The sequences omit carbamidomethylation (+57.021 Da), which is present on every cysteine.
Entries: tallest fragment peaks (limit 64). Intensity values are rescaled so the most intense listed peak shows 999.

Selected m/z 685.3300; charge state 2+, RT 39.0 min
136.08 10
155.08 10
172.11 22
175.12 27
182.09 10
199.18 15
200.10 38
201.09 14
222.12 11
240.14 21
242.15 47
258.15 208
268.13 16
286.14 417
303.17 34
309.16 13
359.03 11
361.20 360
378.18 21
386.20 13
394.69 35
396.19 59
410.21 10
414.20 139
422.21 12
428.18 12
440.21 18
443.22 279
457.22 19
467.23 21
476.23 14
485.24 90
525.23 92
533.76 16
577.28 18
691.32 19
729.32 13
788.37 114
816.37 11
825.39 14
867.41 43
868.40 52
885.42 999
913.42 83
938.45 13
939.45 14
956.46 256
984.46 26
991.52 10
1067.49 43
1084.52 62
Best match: [+43.0058]-ELQAPPNTDWR
Assignment confidence: 0.99
Modified residues: carbamylation on the N-terminus; Molecular formula: C59H88N18O20; Theoretical neutral mass: 1368.6422 Da; Error: +2.3 ppm; Explained intensity: 90%; Neutral mass: 1368.645 Da; Residues whose order the peaks leave open: E1-L2
Annotated peaks: 175.12 is y1 | 361.20 is y2 | 476.23 is y3 | 577.28 is y4 | 691.32 is y5 | 788.37 is y6 | 394.69 is y6++ | 885.42 is y7 | 443.22 is y7++ | 956.46 is y8 | 1084.52 is y9 | 286.14 is b2 | 414.20 is b3 | 485.24 is b4 | 867.41 is y7-H2O | 868.40 is y7-NH3 | 938.45 is y8-H2O | 1067.49 is y9-NH3 | 533.76 is y9-H2O++ | 268.13 is b2-H2O | 396.19 is b3-H2O | 467.23 is b4-H2O | 258.15 is a2 | 386.20 is a3 | 172.11 is internal QA-CO | 200.10 is internal QA | 242.15 is internal LQ | 309.16 is internal PPN | 410.21 is internal PPNT | 428.18 is internal PNTD | 525.23 is internal PPNTD

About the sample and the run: Source species: Homo sapiens. The fragmentation method was HCD.